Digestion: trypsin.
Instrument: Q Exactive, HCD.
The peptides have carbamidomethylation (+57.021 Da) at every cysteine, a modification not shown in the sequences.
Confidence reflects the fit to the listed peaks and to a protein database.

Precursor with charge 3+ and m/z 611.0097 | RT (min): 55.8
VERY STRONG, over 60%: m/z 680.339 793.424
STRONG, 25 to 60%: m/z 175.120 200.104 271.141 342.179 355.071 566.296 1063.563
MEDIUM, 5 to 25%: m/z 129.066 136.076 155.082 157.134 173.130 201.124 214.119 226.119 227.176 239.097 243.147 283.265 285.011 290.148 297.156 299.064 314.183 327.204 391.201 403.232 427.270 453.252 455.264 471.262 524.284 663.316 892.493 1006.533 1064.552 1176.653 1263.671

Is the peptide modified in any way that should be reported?
No modification to report.

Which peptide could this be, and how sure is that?
GAAAAILSLGNVLNYLDR, 0.99

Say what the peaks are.
b2 129.066 | imm(Y) 136.076 | internal LS-CO 173.130 | y1 175.120 | b3 200.104 | internal LS 201.124 | internal NV 214.119 | internal IL 227.176 | a4 243.147 | b4 271.141 | y2 290.148 | a5 314.183 | internal NVL 327.204 | b5 342.179 | internal LNY 391.201 | y3 403.232 | a6 427.270 | b6 455.264 | y4 566.296 | y5-NH3 663.316 | y5 680.339 | y6 793.424 | y7 892.493 | y8 1006.533 | y9 1063.563 | y10 1176.653 | y11 1263.671

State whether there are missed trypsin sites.
The peptide contains none.